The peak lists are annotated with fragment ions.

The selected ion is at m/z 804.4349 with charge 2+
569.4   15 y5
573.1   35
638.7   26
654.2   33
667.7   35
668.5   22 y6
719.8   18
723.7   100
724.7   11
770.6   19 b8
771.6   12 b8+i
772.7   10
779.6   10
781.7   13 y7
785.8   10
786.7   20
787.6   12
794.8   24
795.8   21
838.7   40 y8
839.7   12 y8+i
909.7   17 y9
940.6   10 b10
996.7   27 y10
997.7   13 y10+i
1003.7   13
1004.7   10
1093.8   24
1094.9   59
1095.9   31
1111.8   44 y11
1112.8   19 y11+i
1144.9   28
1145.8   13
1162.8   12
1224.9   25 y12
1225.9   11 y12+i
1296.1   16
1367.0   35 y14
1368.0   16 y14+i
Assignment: LQAALDSAGIVYTASK
Posterior probability: 99%
Elemental formula: C71H118N18O24
Theoretical neutral mass: 1606.8566 Da
Precursor error: -0.9 ppm
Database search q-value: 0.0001
Residues the ladder does not order: L1-Q2, Y12-K16

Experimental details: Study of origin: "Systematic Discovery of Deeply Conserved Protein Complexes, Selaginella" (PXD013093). Source species: Selaginella moellendorffii. Sample conditions: run type: fraction series; material: green tissue; extract: native protein extract, size exclusion chromatography; fraction: SEC fraction 26. Digestion enzyme: trypsin. The spectra were recorded on Orbitrap Fusion Lumos. Expect fragment mass errors of up to 0.5 m/z.